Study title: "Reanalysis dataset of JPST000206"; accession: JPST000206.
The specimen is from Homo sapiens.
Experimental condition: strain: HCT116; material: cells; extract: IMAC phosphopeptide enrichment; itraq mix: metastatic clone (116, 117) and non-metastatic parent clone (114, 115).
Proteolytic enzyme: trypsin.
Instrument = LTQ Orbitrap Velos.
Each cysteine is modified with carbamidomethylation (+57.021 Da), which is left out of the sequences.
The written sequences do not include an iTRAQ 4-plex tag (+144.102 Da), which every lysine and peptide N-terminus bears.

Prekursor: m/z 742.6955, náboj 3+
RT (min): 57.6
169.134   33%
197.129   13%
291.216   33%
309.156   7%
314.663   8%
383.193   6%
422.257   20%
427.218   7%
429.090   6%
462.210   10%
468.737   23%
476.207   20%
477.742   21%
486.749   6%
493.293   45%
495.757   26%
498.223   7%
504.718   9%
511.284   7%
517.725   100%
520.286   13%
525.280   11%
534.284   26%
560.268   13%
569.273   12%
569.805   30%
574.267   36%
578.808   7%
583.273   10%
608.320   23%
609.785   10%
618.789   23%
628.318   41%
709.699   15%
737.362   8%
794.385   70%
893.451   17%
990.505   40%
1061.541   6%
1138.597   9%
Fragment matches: 169.134 [internal PV-CO], 197.129 [internal PV], 291.216 [y1], 314.663 [b4-H3PO4++], 383.193 [internal PVGE], 422.257 [y2], 427.218 [b6-H3PO4++], 476.207 [b6++], 477.742 [b7-H3PO4++], 486.749 [y8-H2O++], 493.293 [y3], 495.757 [y8++], 498.223 [internal PVGED], 511.284 [internal PQTLA], 517.725 [b7-H2O++], 534.284 [b8-H3PO4++], 569.805 [b9-H3PO4++], 574.267 [b8-H2O++], 578.808 [y10-H2O++], 583.273 [b8++], 608.320 [y4], 609.785 [b9-H2O++], 618.789 [b9++], 628.318 [b4-H3PO4], 737.362 [y5], 794.385 [y6], 893.451 [y7], 990.505 [y8], 1061.541 [y9], 1138.597 [b9-H3PO4]
Candidate peptides:
  EERS[Phospho]PQTLAPVGEDAMK 0.99
Modified residues: phosphorylation on S4
Monoisotopic mass: 2225.0643 Da
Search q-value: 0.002
From protein: Symplekin (SYMPK, Q92797)
Precursor neutral mass: 2225.065 Da